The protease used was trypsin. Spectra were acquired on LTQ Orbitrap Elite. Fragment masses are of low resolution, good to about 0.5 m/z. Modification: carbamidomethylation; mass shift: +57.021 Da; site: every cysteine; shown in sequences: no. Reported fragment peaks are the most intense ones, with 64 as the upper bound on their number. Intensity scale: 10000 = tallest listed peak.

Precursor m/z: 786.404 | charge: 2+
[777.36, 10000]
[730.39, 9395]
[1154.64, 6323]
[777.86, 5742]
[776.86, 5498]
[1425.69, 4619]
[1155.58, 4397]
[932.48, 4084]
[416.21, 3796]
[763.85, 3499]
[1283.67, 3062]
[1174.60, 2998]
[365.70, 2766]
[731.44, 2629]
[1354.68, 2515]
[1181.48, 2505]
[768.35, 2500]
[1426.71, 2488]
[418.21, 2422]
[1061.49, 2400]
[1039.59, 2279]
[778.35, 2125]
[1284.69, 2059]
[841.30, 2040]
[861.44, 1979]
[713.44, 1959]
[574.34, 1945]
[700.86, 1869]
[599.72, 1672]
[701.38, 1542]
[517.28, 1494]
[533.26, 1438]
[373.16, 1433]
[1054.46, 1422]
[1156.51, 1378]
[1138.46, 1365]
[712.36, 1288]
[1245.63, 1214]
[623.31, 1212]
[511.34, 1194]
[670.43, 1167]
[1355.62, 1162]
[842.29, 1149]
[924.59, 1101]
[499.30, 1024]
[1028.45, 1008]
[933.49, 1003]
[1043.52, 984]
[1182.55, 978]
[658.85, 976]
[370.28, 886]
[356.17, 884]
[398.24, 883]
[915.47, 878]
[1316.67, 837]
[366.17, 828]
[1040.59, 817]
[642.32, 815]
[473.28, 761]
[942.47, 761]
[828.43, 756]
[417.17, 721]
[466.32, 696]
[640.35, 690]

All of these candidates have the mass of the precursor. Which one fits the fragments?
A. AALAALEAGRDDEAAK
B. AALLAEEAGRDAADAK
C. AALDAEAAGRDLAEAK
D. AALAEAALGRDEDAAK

Answer: A

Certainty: 99%
Fragment annotation: 370.28: a5, 398.24: b5, 418.21: y4, 511.34: b6, 533.26: y5, 623.31: y12(2+), 640.35: b7, 642.32: b13(2+), 658.85: y13(2+), 768.35: b9, 777.36: p-H2O(2+), 861.44: y8, 915.47: y9-NH3, 924.59: b10, 932.48: y9, 933.49: y9 isotope, 1039.59: b11, 1040.59: b11 isotope, 1043.52: y10-H2O, 1061.49: y10, 1154.64: b12, 1155.58: b12 isotope, 1174.60: y11, 1245.63: y12, 1283.67: b13, 1284.69: b13 isotope, 1316.67: y13, 1354.68: b14, 1355.62: b14 isotope, 1425.69: b15, 1426.71: b15 isotope